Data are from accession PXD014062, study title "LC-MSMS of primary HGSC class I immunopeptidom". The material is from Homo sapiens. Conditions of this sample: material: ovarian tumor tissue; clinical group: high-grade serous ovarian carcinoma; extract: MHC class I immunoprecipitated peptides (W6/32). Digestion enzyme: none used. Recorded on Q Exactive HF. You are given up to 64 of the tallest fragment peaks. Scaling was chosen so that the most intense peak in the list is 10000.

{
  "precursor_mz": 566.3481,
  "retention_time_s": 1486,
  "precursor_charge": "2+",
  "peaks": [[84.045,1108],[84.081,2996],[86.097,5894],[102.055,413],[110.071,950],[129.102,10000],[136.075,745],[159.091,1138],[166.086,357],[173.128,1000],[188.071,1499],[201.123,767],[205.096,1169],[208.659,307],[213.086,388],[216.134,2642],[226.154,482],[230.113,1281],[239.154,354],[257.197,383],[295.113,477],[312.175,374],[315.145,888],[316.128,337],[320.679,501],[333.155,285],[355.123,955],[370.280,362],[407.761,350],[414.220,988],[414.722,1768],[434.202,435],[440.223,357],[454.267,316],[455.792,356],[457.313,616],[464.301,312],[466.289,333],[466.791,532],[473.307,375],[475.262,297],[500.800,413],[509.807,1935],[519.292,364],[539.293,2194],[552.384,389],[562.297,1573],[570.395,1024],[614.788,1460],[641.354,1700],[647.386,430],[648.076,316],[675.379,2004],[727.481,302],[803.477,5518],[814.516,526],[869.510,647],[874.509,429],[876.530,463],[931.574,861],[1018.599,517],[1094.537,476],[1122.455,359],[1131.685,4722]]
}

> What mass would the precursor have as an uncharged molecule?
Using (m/z − 1.00728) × 2, the mass is 1130.682 Da.

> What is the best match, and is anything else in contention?
ISKKIKTQW
Probability correct: 99%

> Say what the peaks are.
immonium Q-NH3 at 84.045; immonium K-NH3 at 84.081; immonium L/I at 86.097; immonium W at 159.091; a2 at 173.128; b2 at 201.123; y1 at 205.096; y2-H2O at 315.145; y2-NH3 at 316.128; y2 at 333.155; internal KKI at 370.280; y3 at 434.202; b8-NH3++ at 455.792; b4 at 457.313; b8++ at 464.301; y7++ at 466.289; y8-H2O++ at 500.800; y8++ at 509.807; b5-H2O at 552.384; y4 at 562.297; b5 at 570.395; y5 at 675.379; y6 at 803.477; y7 at 931.574; y8 at 1018.599; parent at 1131.685